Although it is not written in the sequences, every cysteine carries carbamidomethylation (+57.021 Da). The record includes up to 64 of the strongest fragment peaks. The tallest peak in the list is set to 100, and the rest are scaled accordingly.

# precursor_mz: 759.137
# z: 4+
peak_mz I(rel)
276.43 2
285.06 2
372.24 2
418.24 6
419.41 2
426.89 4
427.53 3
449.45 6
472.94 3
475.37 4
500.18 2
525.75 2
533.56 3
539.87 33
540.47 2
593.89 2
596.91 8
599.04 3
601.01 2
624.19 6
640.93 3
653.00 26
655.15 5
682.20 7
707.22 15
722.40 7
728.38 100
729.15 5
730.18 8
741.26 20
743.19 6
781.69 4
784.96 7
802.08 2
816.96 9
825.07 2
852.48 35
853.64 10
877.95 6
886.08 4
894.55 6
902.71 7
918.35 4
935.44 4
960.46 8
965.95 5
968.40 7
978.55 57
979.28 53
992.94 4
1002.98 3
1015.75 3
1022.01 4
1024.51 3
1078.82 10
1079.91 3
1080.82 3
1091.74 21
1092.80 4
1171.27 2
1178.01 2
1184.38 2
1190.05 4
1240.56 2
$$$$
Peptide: FVRPPPSAPEPAPPYLDHYPPYLQER (good)
Modifications: none; Formula: C144H205N35O38; Calculated mass: 3032.5185 Da; Intensity explained: 53%; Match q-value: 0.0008; Protein's organism: Homo sapiens; Order not shown by the fragments: F1-S7, P9-E10, P11-A12, P13-Y19, P20-R26
Ion assignments: b10++ at 539.87, y14+++ at 596.91, y16+++ at 653.00, y18+++ at 728.38, b7 at 781.69, b8 at 852.48, b8 iso1 at 853.64, y14++ at 894.55, y7 at 902.71, y16++ at 978.55, b10 at 1078.82, b10 iso1 at 1079.91, y18++ at 1091.74

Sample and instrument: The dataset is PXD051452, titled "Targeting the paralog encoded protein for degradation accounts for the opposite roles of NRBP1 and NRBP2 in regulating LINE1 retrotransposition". The sample material stems from Homo sapiens. CHAPS lysis, anti-NRBP1/2 or IgG immunoprecipitation on Protein G Dynabeads, 4–12% Bis-Tris gel, in-gel trypsin digestion; nanoLC C18 on LTQ Orbitrap XL (TOP5) or Orbitrap Elite (TOP25), data-dependent acquisition. Sample details: strain: MCF-7; material: cells; extract: immunoprecipitate, in-gel trypsin digest. For digestion, trypsin was used. Fragment masses are of low resolution, good to about 0.5 m/z.